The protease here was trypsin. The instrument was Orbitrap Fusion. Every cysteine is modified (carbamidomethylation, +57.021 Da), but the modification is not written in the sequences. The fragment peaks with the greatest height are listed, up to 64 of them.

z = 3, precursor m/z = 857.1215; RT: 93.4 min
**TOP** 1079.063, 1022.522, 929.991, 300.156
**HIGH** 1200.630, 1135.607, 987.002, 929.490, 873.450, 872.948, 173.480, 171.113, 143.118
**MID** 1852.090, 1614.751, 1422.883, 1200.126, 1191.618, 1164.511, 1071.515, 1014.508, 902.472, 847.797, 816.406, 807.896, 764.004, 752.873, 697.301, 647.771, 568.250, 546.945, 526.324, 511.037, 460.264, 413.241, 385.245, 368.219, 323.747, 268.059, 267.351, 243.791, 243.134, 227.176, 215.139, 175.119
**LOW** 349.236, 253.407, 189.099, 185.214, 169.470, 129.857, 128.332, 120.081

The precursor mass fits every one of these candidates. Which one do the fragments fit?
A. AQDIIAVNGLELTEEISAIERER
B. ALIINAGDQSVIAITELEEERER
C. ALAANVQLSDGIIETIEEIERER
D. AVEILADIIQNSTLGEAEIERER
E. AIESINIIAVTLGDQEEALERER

D
Matched b and y fragment ions: 4 for A, 2 for B, 2 for C, 15 for D and 3 for E.

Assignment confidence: very strong, 99%
Explained peaks: 143.118 a(2), 171.113 b(2), 175.119 y(1), 215.139 internal-TL, 227.176 internal-IL, 243.134 internal-EI, 300.156 b(3), 385.245 a(4), 413.241 b(4), 460.264 y(3), 526.324 b(5), 807.896 y(14)-17^2+, 816.406 y(14)^2+, 872.948 y(15)^2+, 873.450 y(15)^2+ isotope, 902.472 y(7), 929.490 y(16)^2+, 929.991 y(16)^2+ isotope, 987.002 y(17)^2+, 1022.522 y(18)^2+, 1071.515 y(9)-17, 1079.063 y(19)^2+, 1135.607 y(20)^2+, 1191.618 y(21)-17^2+, 1200.126 y(21)^2+, 1200.630 y(21)^2+ isotope